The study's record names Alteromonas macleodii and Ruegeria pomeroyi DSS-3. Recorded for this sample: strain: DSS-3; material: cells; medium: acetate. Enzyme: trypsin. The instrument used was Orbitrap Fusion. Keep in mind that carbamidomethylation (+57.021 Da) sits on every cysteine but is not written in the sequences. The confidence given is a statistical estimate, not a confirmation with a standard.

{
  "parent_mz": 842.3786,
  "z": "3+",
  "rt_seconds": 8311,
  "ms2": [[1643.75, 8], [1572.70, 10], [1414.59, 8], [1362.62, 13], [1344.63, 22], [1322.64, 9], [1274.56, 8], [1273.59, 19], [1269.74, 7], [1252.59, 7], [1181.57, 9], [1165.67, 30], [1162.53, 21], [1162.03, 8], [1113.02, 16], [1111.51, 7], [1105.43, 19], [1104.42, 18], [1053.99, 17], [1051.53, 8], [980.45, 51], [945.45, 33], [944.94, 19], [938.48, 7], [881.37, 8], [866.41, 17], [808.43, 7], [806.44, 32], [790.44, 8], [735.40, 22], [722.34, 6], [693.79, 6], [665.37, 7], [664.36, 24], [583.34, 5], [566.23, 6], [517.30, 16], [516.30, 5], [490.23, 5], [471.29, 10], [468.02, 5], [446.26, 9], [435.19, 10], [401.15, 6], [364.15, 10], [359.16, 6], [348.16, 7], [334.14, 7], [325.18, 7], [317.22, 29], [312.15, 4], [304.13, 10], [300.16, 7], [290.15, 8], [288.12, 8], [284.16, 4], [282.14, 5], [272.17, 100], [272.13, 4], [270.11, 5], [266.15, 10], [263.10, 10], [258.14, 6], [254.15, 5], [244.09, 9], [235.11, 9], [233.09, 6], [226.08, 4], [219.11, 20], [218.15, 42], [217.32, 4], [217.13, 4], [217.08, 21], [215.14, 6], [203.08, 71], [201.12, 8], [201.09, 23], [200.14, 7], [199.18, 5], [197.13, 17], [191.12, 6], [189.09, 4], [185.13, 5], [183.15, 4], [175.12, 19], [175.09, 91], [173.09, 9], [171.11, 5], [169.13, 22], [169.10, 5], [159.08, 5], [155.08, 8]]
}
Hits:
1. AMTDFASASAEVAAENMAAFAEVAK, carrying a sodium ion in place of a proton (+21.982 Da) at an undetermined site, probability 0.90
Protein: Phasin, PhaP (phaP, Q5LTW7); Neutral mass: 2524.114 Da
Fragment ions:
ion	m/z
y2	218.15
y3	317.22
y4	446.26
y5	517.30
y6	664.36
y7	735.40
y8	806.44
y10	1051.53
y12	1273.59
y13	1344.63
y14^2	722.34
y16	1643.75
y19^2	944.94
y20^2	980.45
y21^2	1053.99
y22^2	1111.51
y23^2	1162.03
b2	203.08
b3	304.13
b5	566.23
y2-H2O	200.14
y2-NH3	201.12
b4-H2O	401.15
a2	175.09
int AS	159.08
int VA	171.11
int AE-CO	173.09
int TD-CO	189.09
int FA-CO	191.12
int AE	201.09
int TD	217.08
int FA	219.11
int MT	233.09
int DF-CO	235.11
int DF	263.10
int SAE-H2O	270.11
int AEV-H2O	282.14
int SAE	288.12
int AAF	290.15
int AEV	300.16
int DFA	334.14
int FAE	348.16
int TDF	364.15
int TDFA	435.19
y19^2 isotope	945.45
y23^2 isotope	1162.53